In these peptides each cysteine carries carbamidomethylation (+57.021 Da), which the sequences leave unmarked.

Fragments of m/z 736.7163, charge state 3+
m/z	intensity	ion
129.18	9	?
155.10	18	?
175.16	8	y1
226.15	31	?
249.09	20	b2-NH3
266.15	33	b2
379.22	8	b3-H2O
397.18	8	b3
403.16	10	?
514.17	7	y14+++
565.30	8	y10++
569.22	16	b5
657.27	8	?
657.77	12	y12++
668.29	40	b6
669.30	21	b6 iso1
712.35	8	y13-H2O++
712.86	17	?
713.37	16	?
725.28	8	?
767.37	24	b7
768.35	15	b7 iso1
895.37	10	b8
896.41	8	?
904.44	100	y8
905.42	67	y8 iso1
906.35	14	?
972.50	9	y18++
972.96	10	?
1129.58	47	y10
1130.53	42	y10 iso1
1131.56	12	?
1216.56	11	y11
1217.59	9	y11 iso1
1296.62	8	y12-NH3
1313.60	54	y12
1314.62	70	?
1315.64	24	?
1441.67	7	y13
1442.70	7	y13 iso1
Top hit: HQMTAVVQPSPKPNSGNFLR
Reliability: 0.99
Also possible: -
Modifications: none; Error: +0.1 ppm; Explained intensity: 70%; Bonds covered: 10 of 19; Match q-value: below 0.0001; Species: Trichodesmium erythraeum; Order not shown by the fragments: H1-Q2, T4-A5, P11-K12, P13-L19

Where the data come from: The sample under study is from Trichodesmium erythraeum IMS101. The sample: strain: IMS101. Protease: trypsin. Instrument for these spectra: Orbitrap Fusion. Fragment m/z values are accurate only to about 0.5.